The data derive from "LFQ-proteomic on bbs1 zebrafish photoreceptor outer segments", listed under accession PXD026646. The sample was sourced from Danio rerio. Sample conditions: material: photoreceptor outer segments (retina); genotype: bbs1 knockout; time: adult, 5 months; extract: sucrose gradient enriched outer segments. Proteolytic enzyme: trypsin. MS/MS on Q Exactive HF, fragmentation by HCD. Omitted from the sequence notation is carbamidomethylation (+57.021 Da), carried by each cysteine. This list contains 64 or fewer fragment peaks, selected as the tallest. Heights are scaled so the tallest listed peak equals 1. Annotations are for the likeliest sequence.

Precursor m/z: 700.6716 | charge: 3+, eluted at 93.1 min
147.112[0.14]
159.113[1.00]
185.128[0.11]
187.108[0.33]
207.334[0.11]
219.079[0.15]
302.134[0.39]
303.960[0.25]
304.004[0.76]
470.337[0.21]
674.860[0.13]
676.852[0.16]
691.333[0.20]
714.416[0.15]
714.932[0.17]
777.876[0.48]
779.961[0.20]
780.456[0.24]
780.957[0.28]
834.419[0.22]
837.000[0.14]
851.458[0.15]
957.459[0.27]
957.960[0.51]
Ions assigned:
147.112,y1
470.337,y4
714.416,y6
851.458,y7
676.852,y11^2+
777.876,y13^2+
834.419,y14^2+
957.459,y16^2+
187.108,b2
302.134,b3
159.113,a2
957.960,y16^2+ isotope
Rank 1: SVDMLSDMLQEHDEPILK (confidence 99%)
PTMs: none
Molecular formula: C89H146N22O32S2
Calculated mass: 2098.9915 Da
Error: +0.7 ppm
Share of listed intensity explained: 59%
Cleavages seen: 9 of 17
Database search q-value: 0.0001
Species: Danio rerio
Neutral mass: 2098.993 Da
Residues the ladder does not order: S1-V2, S6-D7, M8-E11, D13-E14, P15-L17